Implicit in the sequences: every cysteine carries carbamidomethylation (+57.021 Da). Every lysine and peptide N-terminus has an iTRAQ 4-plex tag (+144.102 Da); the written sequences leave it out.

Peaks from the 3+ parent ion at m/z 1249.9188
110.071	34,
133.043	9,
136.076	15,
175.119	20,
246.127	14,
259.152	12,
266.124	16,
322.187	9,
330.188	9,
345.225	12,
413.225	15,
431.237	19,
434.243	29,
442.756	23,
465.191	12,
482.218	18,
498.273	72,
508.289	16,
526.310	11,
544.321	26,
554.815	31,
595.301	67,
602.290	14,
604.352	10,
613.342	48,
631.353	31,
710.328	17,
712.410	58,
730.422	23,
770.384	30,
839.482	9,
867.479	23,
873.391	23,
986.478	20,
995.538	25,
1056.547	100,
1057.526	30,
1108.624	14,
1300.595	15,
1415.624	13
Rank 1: NATLSVHQLVENTDETYCIDNEALYDICFR (very high)
Mods: only the fixed ones
Elemental formula: C158[13C]3H247N42[15N]O56S2
Precursor error: +0.8 ppm
Share of listed intensity explained: 76%
Order not shown by the fragments: E11-I19, N21-A23
Fragment ions:
110.071	34 [imm H],
133.043	9 [imm C(cam)],
136.076	15 [imm Y],
175.119	20 [y1],
246.127	14 [n/a],
259.152	12 [b1],
266.124	16 [internal HQ],
322.187	9 [y2],
330.188	9 [b2],
345.225	12 [n/a],
413.225	15 [b3-H2O],
431.237	19 [b3],
434.243	29 [b7²⁺],
442.756	23 [n/a],
465.191	12 [y3-NH3],
482.218	18 [y3],
498.273	72 [b8²⁺],
508.289	16 [n/a],
526.310	11 [b4-H2O],
544.321	26 [b4],
554.815	31 [b9²⁺],
595.301	67 [y4],
602.290	14 [n/a],
604.352	10 [b10²⁺],
613.342	48 [b5-H2O],
631.353	31 [b5],
710.328	17 [y5],
712.410	58 [b6-H2O],
730.422	23 [b6],
770.384	30 [n/a],
839.482	9 [a7],
867.479	23 [b7],
873.391	23 [y6],
986.478	20 [y7],
995.538	25 [b8],
1056.547	100 [n/a],
1057.526	30 [n/a],
1108.624	14 [b9],
1300.595	15 [y10],
1415.624	13 [y11]

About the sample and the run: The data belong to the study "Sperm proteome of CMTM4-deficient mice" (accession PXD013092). The material is from Mus musculus. Recorded for this sample: material: sperm; itraq mix: Cmtm4 knockout and wild type. Peptides were generated by digestion with trypsin. The mass spectrometer was Q Exactive.